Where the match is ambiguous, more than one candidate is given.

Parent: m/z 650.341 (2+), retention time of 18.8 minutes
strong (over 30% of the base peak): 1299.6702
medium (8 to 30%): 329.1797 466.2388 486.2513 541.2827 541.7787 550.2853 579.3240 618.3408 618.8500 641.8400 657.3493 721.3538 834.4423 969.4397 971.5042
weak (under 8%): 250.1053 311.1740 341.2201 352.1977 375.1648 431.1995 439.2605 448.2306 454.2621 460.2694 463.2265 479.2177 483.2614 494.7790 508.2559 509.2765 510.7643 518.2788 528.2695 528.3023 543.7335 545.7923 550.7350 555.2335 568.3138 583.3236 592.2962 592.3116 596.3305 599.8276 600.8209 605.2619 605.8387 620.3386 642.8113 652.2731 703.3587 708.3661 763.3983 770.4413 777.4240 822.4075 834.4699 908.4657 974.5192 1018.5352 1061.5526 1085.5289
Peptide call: TVQHLEGGM(ox)LAK
P(correct): 0.99
Mods: oxidation on M9 | Calculated mass: 1298.6653 Da | From protein: Membrane fusion protein (MFP) family protein (rsaE, A0A0H3C6E1) | Organism: Caulobacter vibrioides | Precursor neutral mass: 1298.667 Da
Fragment assignments: precursor = 1299.6702, y9 = 971.5042, precursor-CH4SO++ = 618.3408, y7 = 721.3538, y8 = 834.4423, b10++ = 541.7787, y9++ = 486.2513, b4 = 466.2388, b5 = 579.3240, y10++ = 550.2853, y10-H2O++ = 541.2827, b3 = 329.1797, b9 = 969.4397, y11++ = 599.8276, y8-CH4SO = 770.4413, b8 = 822.4075, b10-CH4SO = 1018.5352, y10-CH4SO++ = 518.2788, y6 = 592.3116, b6 = 708.3661, b4-H2O = 448.2306, b3-H2O = 311.1740

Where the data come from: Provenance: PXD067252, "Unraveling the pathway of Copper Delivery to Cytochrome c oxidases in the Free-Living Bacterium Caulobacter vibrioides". This sample is of Caulobacter vibrioides NA1000 origin. The sample: strain: NA1000; material: whole cells. The peptides come from proteins digested with trypsin. For these measurements the instrument was timsTOF Pro.